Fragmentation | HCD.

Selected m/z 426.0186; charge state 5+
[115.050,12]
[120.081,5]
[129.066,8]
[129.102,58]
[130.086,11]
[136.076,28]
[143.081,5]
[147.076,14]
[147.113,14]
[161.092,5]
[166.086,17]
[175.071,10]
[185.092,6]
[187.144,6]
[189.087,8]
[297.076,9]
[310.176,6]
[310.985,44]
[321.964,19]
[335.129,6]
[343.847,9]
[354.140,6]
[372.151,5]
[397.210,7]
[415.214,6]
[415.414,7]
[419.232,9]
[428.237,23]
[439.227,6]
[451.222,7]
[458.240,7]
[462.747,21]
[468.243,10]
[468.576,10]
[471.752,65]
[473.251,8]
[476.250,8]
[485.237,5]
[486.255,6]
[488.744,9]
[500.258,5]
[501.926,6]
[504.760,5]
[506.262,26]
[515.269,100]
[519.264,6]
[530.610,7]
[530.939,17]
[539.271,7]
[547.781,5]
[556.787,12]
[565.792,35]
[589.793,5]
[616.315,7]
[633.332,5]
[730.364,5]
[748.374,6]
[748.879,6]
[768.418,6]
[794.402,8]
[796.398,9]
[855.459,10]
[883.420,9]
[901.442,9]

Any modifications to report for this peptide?
No.

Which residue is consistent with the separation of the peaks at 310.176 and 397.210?
The difference is 87.034, which corresponds to serine (S), residue mass 87.032.

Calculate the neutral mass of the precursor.
In daltons, 2125.057, from (m/z − 1.00728) × 5.

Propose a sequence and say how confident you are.
GGSSTIKYTTTSSSSRKSYK - 99%

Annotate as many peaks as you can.
115.050  b2
129.102  y1-H2O
130.086  y1-NH3
136.076  Y immonium
147.076  y2-NH3++
147.113  y1
161.092  internal ST-CO
175.071  internal SS
189.087  internal ST
310.176  y2
343.847  y9+++
372.151  b5-H2O
397.210  y3
419.232  y7-H2O++
428.237  y7++
439.227  b9-H2O++
462.747  y8-H2O++
471.752  y8++
485.237  b6-H2O
506.262  y9-H2O++
515.269  y9++
556.787  y10-H2O++
565.792  y10++
616.315  y11++
748.374  y13++
748.879  y13++ isotope
794.402  b8
855.459  y7

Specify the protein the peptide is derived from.
Keratin, type II cytoskeletal 6A (KRT6A, P02538), residues 544 to 563 (not unique: other genes encoding it, 2).